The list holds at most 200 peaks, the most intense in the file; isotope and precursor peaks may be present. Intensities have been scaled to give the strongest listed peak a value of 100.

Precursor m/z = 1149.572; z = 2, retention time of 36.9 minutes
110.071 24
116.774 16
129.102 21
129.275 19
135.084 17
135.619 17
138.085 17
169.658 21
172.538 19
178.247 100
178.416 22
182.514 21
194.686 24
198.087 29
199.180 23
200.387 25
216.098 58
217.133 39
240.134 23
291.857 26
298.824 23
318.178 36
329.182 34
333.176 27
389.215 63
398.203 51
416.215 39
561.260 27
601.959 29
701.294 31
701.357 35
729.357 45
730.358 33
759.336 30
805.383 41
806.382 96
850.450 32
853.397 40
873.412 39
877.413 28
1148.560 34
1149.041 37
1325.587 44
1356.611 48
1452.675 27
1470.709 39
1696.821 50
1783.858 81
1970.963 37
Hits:
#1 NTLSVSGGLLM(diox)QTNGKEFANGK, 0.40
#2 anything else, 0.60
Observed mass: 2297.129 Da
Peak assignments:
129.102: y1-H2O
198.087: b2-H2O
216.098: b2
318.178: y3
329.182: b3
389.215: y4
398.203: b4-H2O
416.215: b4
850.450: y8
873.412: b17-NH3(2+)
1356.611: y12
1452.675: y13-NH3
1696.821: y16
1783.858: y17

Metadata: Derived from Prevotella intermedia ATCC 25611 = DSM 20706. Conditions of this sample: strain: ATCC 25611. Cleavage enzyme: trypsin. Recorded on Orbitrap Fusion Lumos.